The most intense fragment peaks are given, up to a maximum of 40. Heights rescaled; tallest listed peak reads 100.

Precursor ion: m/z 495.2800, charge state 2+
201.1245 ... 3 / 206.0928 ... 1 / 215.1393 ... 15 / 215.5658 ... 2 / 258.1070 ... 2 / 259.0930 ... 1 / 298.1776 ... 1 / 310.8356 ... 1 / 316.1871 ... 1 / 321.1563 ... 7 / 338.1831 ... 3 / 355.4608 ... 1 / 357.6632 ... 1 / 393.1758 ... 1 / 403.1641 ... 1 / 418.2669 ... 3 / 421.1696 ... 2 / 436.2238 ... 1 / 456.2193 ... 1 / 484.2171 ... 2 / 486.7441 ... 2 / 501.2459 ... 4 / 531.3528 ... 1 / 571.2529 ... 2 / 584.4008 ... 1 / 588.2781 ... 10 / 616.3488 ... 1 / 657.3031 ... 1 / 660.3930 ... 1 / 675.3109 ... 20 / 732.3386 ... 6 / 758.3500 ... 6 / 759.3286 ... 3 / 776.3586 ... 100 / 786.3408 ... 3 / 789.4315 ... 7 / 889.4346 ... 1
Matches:
1. TVEELK(lac)AK (speculative)
2. TVEELKAK(lac) (speculative)
Assignments under the best match:
201.1245 ... 3 b2 / 206.0928 ... 1 ? / 215.1393 ... 15 ? / 215.5658 ... 2 ? / 258.1070 ... 2 ? / 259.0930 ... 1 ? / 298.1776 ... 1 ? / 310.8356 ... 1 ? / 316.1871 ... 1 ? / 321.1563 ... 7 ? / 338.1831 ... 3 ? / 355.4608 ... 1 ? / 357.6632 ... 1 ? / 393.1758 ... 1 ? / 403.1641 ... 1 ? / 418.2669 ... 3 y3 / 421.1696 ... 2 ? / 436.2238 ... 1 ? / 456.2193 ... 1 ? / 484.2171 ... 2 ? / 486.7441 ... 2 ? / 501.2459 ... 4 ? / 531.3528 ... 1 y4 / 571.2529 ... 2 ? / 584.4008 ... 1 ? / 588.2781 ... 10 ? / 616.3488 ... 1 ? / 657.3031 ... 1 ? / 660.3930 ... 1 y5 / 675.3109 ... 20 ? / 732.3386 ... 6 ? / 758.3500 ... 6 ? / 759.3286 ... 3 ? / 776.3586 ... 100 ? / 786.3408 ... 3 ? / 789.4315 ... 7 y6 / 889.4346 ... 1 ?

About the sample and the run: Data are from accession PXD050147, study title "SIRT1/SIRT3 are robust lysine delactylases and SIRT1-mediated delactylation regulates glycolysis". The sample analysed here came from Homo sapiens. Sample details: strain: HepG2; material: cells; health: hepatoblastoma; genotype: SIRT1 knockout; extract: lysine lactylation peptide enrichment (pan anti-Kla). Peptides were generated by digestion with trypsin. The spectra come from Q Exactive HF, and fragmentation was by HCD.